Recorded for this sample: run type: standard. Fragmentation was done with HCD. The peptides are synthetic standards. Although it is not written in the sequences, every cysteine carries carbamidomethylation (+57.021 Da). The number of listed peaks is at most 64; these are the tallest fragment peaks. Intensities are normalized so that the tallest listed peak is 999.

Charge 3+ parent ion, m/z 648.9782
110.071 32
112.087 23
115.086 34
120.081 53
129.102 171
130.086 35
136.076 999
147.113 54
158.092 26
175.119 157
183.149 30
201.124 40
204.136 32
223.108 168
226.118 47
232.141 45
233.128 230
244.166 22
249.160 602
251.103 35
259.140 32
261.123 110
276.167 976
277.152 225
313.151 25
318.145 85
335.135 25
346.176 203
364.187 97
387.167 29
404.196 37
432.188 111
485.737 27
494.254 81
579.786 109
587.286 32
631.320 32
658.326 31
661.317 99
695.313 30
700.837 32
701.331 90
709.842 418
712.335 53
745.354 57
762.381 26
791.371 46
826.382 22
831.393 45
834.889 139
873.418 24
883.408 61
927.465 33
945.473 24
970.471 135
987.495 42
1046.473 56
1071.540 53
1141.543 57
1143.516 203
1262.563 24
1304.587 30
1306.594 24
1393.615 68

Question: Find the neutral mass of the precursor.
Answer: Multiplying (m/z − 1.00728) by 3 gives a neutral mass of 1943.913 Da.

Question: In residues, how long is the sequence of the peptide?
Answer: Its length is 17 residues.

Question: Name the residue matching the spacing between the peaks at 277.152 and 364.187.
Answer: The distance between the peaks is 87.035, which fits the residue mass of serine (S), 87.032.

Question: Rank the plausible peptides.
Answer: {"YLSYPYGNPQSAGRDTR": "99%"}

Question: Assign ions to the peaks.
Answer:
- 112.087: Imm-R-NH3
- 136.076: Imm-Y
- 158.092: y1-NH3
- 175.119: y1
- 201.124: internal LS
- 223.108: internal SY-CO
- 226.118: internal PQ
- 233.128: internal YP-CO
- 249.160: a2
- 251.103: internal SY
- 259.140: b2-H2O
- 261.123: internal YP
- 276.167: y2
- 277.152: b2
- 313.151: internal PQS
- 318.145: internal PYG
- 335.135: internal YGN
- 346.176: b3-H2O
- 364.187: b3
- 432.188: internal PYGN
- 485.737: y9-NH3++
- 494.254: y9++
- 579.786: y11++
- 587.286: y5-NH3
- 658.326: y6-NH3
- 661.317: y12++
- 700.837: y13-H2O++
- 701.331: y13-NH3++
- 709.842: y13++
- 745.354: y7-NH3
- 762.381: y7
- 791.371: y14++
- 826.382: b7-H2O
- 834.889: y15++
- 873.418: y8-NH3
- 970.471: y9-NH3
- 987.495: y9
- 1141.543: y11-NH3
- 1304.587: y12-NH3